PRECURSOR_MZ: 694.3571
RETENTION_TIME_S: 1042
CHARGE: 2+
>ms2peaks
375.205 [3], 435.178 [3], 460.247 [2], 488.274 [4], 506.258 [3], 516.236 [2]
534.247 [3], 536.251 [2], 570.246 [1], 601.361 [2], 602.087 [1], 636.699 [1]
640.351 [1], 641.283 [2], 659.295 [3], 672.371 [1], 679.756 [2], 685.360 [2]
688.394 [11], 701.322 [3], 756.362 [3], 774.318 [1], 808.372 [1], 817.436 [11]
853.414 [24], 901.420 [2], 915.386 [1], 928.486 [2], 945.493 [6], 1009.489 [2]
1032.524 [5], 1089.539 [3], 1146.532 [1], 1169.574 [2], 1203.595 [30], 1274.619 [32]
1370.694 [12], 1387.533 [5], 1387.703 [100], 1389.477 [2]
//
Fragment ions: 488.274 y4 | 601.361 y5 | 685.360 precursor-18^2 | 688.394 y6 | 817.436 y7 | 945.493 y8 | 1032.524 y9 | 1089.539 y10 | 1203.595 y12 | 1274.619 y13 | 1387.703 precursor
Ranked matches:
  IAGGGSQESIIEAR	secure, 99%
Modified residues: none; Chemical formula: C57H98N18O22; Share of listed intensity explained: 69%; From protein: Alpha-mannosidase (PDIGIT_LOCUS5178, A0A9W4UB66); Location: 251-264; Peptide ends: one end was not made by the enzyme; Order taken from the database: I11-R14

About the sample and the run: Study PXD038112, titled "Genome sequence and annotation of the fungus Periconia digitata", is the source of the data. Sample from Periconia digitata. Sample conditions: strain: Y3 (CNCM I-4278); material: mycelium. The digesting enzyme was trypsin. Which instrument? timsTOF Pro.